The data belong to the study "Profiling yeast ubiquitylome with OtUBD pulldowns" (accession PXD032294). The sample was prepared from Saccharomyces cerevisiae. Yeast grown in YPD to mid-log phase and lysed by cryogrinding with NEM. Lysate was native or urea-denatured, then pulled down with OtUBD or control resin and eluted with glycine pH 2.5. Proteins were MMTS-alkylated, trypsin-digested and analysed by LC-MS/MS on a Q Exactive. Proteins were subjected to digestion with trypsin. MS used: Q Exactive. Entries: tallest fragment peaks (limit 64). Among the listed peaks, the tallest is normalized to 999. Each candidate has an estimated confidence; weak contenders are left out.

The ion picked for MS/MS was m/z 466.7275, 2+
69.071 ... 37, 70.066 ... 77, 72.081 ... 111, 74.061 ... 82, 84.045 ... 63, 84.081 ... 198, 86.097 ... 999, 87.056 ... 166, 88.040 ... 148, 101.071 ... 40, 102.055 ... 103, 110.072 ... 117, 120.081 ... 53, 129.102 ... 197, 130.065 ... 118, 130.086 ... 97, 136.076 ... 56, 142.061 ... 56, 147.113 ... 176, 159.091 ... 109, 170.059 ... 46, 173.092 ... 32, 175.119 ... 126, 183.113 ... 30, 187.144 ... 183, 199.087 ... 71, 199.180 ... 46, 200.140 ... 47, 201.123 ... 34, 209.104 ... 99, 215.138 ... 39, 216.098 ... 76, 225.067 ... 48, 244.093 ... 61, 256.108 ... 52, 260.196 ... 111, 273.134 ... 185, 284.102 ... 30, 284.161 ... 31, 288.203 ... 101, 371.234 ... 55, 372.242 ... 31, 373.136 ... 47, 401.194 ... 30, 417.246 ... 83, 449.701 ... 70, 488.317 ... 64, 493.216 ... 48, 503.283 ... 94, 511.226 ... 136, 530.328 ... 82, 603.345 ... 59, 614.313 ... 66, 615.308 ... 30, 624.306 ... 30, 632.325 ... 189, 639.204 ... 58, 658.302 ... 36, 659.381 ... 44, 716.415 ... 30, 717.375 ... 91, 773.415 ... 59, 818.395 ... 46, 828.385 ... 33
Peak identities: y1 +K 147.113, y2 +L 260.196, y4 +NE 503.283, y5 +E 632.325, y1-H2O 129.102, y1-NH3 130.086, y5-H2O 614.313, y6-NH3(2+) 401.194, b2-NH3 284.102, a1 87.056, a2 273.134, int ENE 373.136, immonium E-H2O 84.045, immonium K-NH3 84.081, immonium L/I 86.097, immonium E 102.055, immonium W 159.091
Proposed peptide: NWENELK - confident, 99%
Modifications: none
Elemental formula: C41H61N11O14
Error: +0.5 ppm
Matched intensity: 48%
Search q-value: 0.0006
From protein: Metal resistance protein YCF1 (YCF1, P39109)
Residues: 262-268
Species: Saccharomyces cerevisiae
Measured neutral mass: 931.440 Da
Residues the ladder does not order: N1-W2, N4-E5
Probably mixed in: HASTNINELEIR/3 at m/z 466.25, with y1 175.119, b2 209.104, y2 288.203, y3 417.246, b5 511.226, y4 530.328, b6 624.306, y6 773.415